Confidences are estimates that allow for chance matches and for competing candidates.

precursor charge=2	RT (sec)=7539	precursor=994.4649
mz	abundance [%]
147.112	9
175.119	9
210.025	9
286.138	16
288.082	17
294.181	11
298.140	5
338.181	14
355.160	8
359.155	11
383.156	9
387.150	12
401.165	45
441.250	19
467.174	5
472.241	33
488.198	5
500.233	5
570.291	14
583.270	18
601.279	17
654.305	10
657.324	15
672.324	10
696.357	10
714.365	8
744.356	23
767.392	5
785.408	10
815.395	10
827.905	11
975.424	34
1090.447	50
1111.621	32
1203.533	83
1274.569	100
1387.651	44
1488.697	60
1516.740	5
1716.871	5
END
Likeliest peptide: LGDDVTLALDC[Carbamidomethyl]ASSEFFK
Probability: 0.90
Lower-ranked matches: nothing close
PTMs: carbamidomethylation on C11 | Chemical formula: C87H134N20O31S | Monoisotopic mass: 1986.9245 Da | Share of listed intensity explained: 83% | Protein's organism: Pseudomonas aeruginosa | Neutral mass: 1986.915 Da | Residues whose order the peaks leave open: L1-D3
Ions assigned: y1 147.112 | y2 294.181 | y3 441.250 | y4 570.291 | y5 657.324 | y6 744.356 | y7 815.395 | y8 975.424 | y9 1090.447 | y10 1203.533 | y11 1274.569 | y12 1387.651 | y13 1488.697 | b3 286.138 | b4 401.165 | b5 500.233 | b6 601.279 | b7 714.365 | b8 785.408 | b4-H2O 383.156 | b6-H2O 583.270 | b7-H2O 696.357 | b8-H2O 767.392 | a5 472.241 | GDD internal 288.082 | GDDV internal 387.150

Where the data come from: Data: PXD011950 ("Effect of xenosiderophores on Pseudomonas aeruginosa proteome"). Taxonomy: Pseudomonas aeruginosa PAO1. Sample conditions: strain: PAO1; material: cell lysate; medium: iron-starvation medium. Enzyme: trypsin. Instrument used: Q Exactive.